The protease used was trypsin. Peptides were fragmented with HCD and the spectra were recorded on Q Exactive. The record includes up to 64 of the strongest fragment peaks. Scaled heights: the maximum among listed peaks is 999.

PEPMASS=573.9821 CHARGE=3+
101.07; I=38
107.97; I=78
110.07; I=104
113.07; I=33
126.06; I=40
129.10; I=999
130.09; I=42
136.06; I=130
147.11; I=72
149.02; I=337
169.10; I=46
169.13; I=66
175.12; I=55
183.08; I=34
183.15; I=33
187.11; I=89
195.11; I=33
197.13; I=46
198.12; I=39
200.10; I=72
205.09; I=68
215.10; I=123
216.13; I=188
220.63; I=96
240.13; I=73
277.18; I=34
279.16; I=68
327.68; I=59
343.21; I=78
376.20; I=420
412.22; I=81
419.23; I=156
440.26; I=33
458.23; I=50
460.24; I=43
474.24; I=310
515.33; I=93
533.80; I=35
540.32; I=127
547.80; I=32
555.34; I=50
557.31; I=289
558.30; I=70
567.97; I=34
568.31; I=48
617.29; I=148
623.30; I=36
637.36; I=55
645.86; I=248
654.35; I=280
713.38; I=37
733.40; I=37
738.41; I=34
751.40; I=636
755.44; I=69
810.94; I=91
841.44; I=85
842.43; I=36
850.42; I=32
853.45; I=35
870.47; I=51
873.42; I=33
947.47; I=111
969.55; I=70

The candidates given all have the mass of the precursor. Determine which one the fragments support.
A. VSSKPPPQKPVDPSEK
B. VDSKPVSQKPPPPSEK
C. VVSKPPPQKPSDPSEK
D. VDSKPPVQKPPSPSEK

Pick B, VDSKPVSQKPPPPSEK.

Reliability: 99%
Peak labels:
- 147.11: y1
- 460.24: y4
- 654.35: y6
- 327.68: y6++
- 751.40: y7
- 376.20: y7++
- 440.26: y8++
- 547.80: y10++
- 645.86: y12++
- 810.94: y15++
- 215.10: b2
- 713.38: b7
- 841.44: b8
- 969.55: b9
- 533.80: b10++
- 129.10: y1-H2O
- 130.09: y1-NH3
- 412.22: b4-H2O
- 187.11: a2
- 540.32: internal PVSQK
- 101.07: Imm-Q